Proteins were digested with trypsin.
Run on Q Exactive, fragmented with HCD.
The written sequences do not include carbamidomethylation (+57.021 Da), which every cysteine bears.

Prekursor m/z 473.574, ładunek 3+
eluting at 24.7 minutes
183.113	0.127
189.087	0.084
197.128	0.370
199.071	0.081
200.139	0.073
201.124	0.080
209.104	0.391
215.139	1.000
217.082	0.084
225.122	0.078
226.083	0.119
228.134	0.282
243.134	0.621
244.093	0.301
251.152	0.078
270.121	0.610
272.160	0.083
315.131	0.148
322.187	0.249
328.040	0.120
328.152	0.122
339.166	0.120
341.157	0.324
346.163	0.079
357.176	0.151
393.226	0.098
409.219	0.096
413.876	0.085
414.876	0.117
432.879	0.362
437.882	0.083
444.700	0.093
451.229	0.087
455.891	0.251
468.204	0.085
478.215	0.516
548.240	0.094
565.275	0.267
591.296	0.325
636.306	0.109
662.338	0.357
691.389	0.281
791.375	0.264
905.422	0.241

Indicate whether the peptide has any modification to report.
Nope.

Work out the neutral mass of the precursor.
With 1.00728 as the proton mass, (m/z − 1.00728) × 3 = 1417.700 Da.

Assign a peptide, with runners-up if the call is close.
SAIELNEALHAHN (0.99)

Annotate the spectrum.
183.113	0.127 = n/a
189.087	0.084 = n/a
197.128	0.370 = n/a
199.071	0.081 = n/a
200.139	0.073 = n/a
201.124	0.080 = n/a
209.104	0.391 = n/a
215.139	1.000 = n/a
217.082	0.084 = n/a
225.122	0.078 = n/a
226.083	0.119 = n/a
228.134	0.282 = n/a
243.134	0.621 = n/a
244.093	0.301 = n/a
251.152	0.078 = n/a
270.121	0.610 = y2
272.160	0.083 = b3
315.131	0.148 = int. NEA
322.187	0.249 = int. ALH
328.040	0.120 = n/a
328.152	0.122 = n/a
339.166	0.120 = int. ELN-H2O
341.157	0.324 = y3
346.163	0.079 = int. HAH
357.176	0.151 = int. ELN
393.226	0.098 = int. ALHA
409.219	0.096 = n/a
413.876	0.085 = n/a
414.876	0.117 = n/a
432.879	0.362 = n/a
437.882	0.083 = n/a
444.700	0.093 = y8-NH3(2+)
451.229	0.087 = int. EALH
455.891	0.251 = n/a
468.204	0.085 = n/a
478.215	0.516 = y4
548.240	0.094 = n/a
565.275	0.267 = y10-H2O(2+)
591.296	0.325 = y5
636.306	0.109 = n/a
662.338	0.357 = y6
691.389	0.281 = n/a
791.375	0.264 = y7
905.422	0.241 = y8